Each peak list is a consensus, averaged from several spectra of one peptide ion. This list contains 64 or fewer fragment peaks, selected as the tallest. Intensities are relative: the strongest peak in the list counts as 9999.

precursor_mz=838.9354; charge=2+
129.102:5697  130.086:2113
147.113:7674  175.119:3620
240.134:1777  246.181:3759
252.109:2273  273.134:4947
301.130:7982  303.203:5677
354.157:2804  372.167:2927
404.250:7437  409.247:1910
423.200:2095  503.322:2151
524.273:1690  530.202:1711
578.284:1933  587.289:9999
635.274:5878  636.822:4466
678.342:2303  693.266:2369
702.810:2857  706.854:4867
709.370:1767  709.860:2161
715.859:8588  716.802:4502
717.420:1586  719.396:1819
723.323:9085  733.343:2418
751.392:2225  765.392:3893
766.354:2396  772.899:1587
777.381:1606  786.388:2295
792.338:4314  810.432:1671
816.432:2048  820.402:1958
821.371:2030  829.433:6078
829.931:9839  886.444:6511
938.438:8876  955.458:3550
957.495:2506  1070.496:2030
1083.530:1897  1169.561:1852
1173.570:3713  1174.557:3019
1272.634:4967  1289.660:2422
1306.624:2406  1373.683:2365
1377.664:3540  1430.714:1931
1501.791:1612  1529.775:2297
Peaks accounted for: 147.113 [y1] | 246.181 [y2] | 303.203 [y3] | 404.250 [y4] | 503.322 [y5] | 719.396 [y7] | 829.433 [b7] | 1174.557 [b10] | 129.102 [y1-H2O] | 130.086 [y1-NH3] | 829.931 [parent-H2O^2]
Top hit: RGMLK[+58.0055]GQESEVTGVK, probability 0.99
PTMs: carboxymethylation on K5
Chemical formula: C69H121N21O25S
Calculated mass: 1675.8563 Da
Bond coverage: 7 of 14
Organism: Escherichia coli
Order taken from the database: R1-Q7, S9-E10

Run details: Source species: Escherichia coli. Ions fragmented via HCD.